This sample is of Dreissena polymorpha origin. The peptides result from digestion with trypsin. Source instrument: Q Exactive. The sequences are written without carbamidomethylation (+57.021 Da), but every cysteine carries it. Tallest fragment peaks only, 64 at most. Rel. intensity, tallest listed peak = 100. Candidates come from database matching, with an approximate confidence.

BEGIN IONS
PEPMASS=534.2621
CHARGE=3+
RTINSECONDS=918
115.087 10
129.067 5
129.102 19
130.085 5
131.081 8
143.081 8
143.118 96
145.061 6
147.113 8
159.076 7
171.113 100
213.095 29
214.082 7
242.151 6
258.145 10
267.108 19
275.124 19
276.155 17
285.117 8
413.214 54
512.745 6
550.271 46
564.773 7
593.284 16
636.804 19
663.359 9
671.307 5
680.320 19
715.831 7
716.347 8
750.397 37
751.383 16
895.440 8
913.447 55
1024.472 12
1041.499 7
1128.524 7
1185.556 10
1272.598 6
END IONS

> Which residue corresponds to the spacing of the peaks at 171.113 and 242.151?
They sit 71.038 apart, and that matches alanine (A) (residue mass 71.037).

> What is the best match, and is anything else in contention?
VAASSGSQYSIHHEK - confident

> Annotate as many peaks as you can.
| m/z | ion |
|---|---|
| 115.087 | internal-AA-CO |
| 129.102 | y1-H2O |
| 130.085 | y1-NH3 |
| 131.081 | internal-AS-CO |
| 143.081 | internal-AA |
| 143.118 | a2 |
| 145.061 | internal-SG |
| 147.113 | y1 |
| 159.076 | internal-AS |
| 171.113 | b2 |
| 242.151 | b3 |
| 258.145 | y2-H2O |
| 267.108 | internal-HE |
| 275.124 | internal-HH |
| 276.155 | y2 |
| 413.214 | y3 |
| 512.745 | y8-NH3++ |
| 550.271 | y4 |
| 564.773 | y9++ |
| 593.284 | y10++ |
| 636.804 | y11++ |
| 663.359 | y5 |
| 671.307 | b8-NH3 |
| 680.320 | y12++ |
| 715.831 | y13++ |
| 750.397 | y6 |
| 895.440 | y7-H2O |
| 913.447 | y7 |
| 1024.472 | y8-NH3 |
| 1041.499 | y8 |
| 1128.524 | y9 |
| 1185.556 | y10 |
| 1272.598 | y11 |

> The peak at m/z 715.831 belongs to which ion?
The peak at m/z 715.831 belongs to y13++, i.e. the last 13 residues (ASSGSQYSIHHEK), charge 2+.

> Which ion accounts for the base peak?
For m/z 171.113, the assignment is b2: the first 2 residues (VA), charge 1+.

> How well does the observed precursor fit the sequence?
The theoretical value, m/z 534.2620, yields a relative error of +0.2 ppm.

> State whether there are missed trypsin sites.
None.